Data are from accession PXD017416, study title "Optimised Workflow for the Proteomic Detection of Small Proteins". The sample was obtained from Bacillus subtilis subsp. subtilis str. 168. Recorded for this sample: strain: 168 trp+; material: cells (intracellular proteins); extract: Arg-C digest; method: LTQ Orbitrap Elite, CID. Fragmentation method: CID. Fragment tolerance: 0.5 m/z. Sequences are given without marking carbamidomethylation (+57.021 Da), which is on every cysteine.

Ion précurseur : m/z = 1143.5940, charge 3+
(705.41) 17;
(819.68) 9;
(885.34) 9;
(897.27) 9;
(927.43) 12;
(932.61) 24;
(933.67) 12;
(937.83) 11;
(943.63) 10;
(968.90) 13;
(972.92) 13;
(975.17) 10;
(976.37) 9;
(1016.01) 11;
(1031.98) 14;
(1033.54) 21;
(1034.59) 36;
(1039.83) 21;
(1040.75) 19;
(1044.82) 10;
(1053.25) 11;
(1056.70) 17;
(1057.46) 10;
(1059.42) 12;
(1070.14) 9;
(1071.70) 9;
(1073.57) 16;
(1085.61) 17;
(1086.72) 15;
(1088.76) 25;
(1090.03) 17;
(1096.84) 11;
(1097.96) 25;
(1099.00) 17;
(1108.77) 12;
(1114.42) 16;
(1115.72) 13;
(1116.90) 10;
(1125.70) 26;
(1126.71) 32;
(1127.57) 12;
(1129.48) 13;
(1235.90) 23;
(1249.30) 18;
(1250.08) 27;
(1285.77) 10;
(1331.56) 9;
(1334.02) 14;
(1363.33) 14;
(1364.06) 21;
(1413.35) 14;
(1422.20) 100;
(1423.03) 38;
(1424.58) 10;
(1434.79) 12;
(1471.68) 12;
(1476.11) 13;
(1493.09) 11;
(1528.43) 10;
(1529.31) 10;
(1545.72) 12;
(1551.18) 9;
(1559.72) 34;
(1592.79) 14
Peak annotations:
y7	705.41
b15^2+	819.68
y9	932.61
b19^2+	1033.54
y11-NH3	1071.70
y11	1088.76
b20^2+	1097.96
y12	1235.90
b23^2+	1249.30
y29^2+	1559.72
b30^2+	1592.79
Peptide: LVVPGVEQALDQFKLEVAQEFGVNLGSDTVAR
Confidence in the match: fairly high
PTMs: none | Molecular formula: C153H246N40O49 | Calculated mass: 3427.7987 Da | Mass error: -11.2 ppm | Matched intensity: 21% | Bond coverage: 8 of 31 | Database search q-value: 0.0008 | Source protein: Small, acid-soluble spore protein D (sspD, P04833) | Organism: Bacillus subtilis | Neutral mass: 3427.760 Da | Order taken from the database: L1-V3, P4-L15, E16-Q19, G22-V23, N24-L25, G26-V30, A31-R32